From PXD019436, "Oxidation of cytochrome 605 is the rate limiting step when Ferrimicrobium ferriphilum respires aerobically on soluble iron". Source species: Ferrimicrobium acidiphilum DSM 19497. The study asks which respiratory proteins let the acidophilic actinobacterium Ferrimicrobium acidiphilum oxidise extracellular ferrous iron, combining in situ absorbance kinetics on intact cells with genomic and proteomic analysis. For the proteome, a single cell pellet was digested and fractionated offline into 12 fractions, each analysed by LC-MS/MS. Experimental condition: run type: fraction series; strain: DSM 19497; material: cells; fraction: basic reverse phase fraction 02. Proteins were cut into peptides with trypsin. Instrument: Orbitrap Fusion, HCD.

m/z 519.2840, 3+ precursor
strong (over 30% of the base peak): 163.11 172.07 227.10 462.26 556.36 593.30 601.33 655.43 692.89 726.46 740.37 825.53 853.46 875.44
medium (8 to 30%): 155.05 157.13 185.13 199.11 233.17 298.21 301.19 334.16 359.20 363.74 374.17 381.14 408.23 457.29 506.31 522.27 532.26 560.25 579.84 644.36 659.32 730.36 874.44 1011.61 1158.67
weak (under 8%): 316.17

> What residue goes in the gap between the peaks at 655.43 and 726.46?
They sit 71.03 apart, and that matches alanine (A) (residue mass 71.04).

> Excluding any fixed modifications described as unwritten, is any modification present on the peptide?
No, nothing to report.

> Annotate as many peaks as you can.
726.46 [y7], 462.26 [y12³⁺], 692.89 [y12²⁺], 825.53 [y8], 556.36 [y5], 655.43 [y6], 227.10 [int. PE], 172.07 [b2], 579.84 [y10²⁺], 374.17 [int. PEF], 560.25 [int. PEFW], 155.05 [b2-NH3], 1011.61 [y9], 659.32 [int. PEFWV], 730.36 [int. PEFWVA], 1158.67 [y10], 199.11 [int. PE-CO], 334.16 [int. FW], 457.29 [y4], 644.36 [y11²⁺], 381.14 [b4-NH3], 301.19 [y3], 363.74 [y7²⁺], 506.31 [y9²⁺]

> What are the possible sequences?
GNPEFWVAVVRPGK
Est. probability: 0.99